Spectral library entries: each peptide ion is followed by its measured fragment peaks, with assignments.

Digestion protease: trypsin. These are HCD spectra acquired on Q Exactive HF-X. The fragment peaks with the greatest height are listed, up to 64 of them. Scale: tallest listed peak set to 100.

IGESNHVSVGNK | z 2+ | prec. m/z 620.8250
101.0725	10	?
127.0884	3	?
129.1040	23	y1-18
130.0878	8	y1-17
145.0990	100	?
147.1147	18	y1
171.1149	5	b2
171.1516	7	?
173.0943	59	?
187.0733	5	?
199.1469	3	?
234.1480	7	?
270.1120	4	?
288.1227	14	?
302.1016	5	?
318.1811	8	y3
321.1809	18	?
353.1505	5	?
378.7041	4	?
394.1289	4	?
403.1508	10	?
417.2517	4	y4
419.7086	4	?
450.2259	10	?
471.2460	4	y9^2+
488.2432	4	?
498.2284	4	?
504.2844	9	y5
516.2340	4	?
527.2867	6	?
535.7726	3	y10^2+
555.7698	3	y11-17^2+
560.2729	3	?
561.2657	6	?
564.2825	17	y11^2+
578.2845	15	?
603.3498	4	y6
610.2992	3	a6
611.3119	4	?
611.8191	5	prec-18^2+
612.3149	9	prec-17^2+
628.3383	7	?
638.3002	3	b6
661.3251	8	?
725.3223	26	?
737.3693	6	b7
738.3835	3	?
740.4151	4	y7
754.3940	9	?
755.3962	18	?
756.3983	20	?
774.4171	7	?
824.4031	3	b8
838.4087	14	?
889.4396	7	?
941.4875	4	y9
953.4354	17	?
1004.4642	22	?
1012.4914	4	?
1041.4828	5	?
1050.4531	5	?
1068.4644	52	?
1127.5548	4	y11
1139.5015	5	?
Est. probability: 99%